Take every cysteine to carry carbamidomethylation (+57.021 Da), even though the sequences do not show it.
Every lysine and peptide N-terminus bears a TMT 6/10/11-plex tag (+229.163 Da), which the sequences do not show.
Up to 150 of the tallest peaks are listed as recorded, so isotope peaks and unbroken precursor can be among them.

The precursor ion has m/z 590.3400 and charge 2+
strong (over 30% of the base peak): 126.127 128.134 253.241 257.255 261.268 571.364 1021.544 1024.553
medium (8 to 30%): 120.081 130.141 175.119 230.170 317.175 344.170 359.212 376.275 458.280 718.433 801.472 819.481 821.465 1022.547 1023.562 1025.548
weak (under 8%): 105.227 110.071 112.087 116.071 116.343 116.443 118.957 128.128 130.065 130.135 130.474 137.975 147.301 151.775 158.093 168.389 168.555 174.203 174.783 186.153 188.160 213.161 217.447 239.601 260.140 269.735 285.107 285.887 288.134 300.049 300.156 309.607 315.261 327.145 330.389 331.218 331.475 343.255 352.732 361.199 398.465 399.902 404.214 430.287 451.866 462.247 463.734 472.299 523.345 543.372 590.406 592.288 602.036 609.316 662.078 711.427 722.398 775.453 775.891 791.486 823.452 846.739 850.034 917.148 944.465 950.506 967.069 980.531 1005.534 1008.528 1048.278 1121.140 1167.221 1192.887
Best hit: EVLFTWR
P(correct): 99%
Calculated monoisotopic mass: 1178.6651 Da; Precursor error: +0.3 ppm; Intensity explained: 41%; Backbone bonds with an ion: 6 of 6; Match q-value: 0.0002
Explained peaks: {"112.087": "immonium R-NH3", "120.081": "immonium F", "126.127": "tag reporter", "128.128": "tag reporter", "128.134": "tag reporter", "130.135": "tag reporter", "130.141": "tag reporter", "158.093": "y1-NH3", "175.119": "y1", "230.170": "cleaved tag", "331.218": "a1", "344.170": "y2-NH3", "359.212": "b1", "361.199": "y2", "430.287": "a2", "458.280": "b2", "462.247": "y3", "543.372": "a3", "571.364": "b3", "592.288": "y4-NH3", "609.316": "y4", "718.433": "b4", "722.398": "y5", "791.486": "a5", "801.472": "b5-H2O", "819.481": "b5", "821.465": "y6"}

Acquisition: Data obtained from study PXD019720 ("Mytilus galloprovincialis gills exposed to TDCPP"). The biological source of the sample is Mytilus galloprovincialis. Sample conditions: run type: fraction series; material: gills; mixed conditions: control, solvent control (acetone) and TDCPP 10 µg/L at 7 and 28 days; extract: high pH reversed-phase peptide fraction; fraction: fraction 7. The sample was digested using trypsin. Data acquired on LTQ Orbitrap Elite.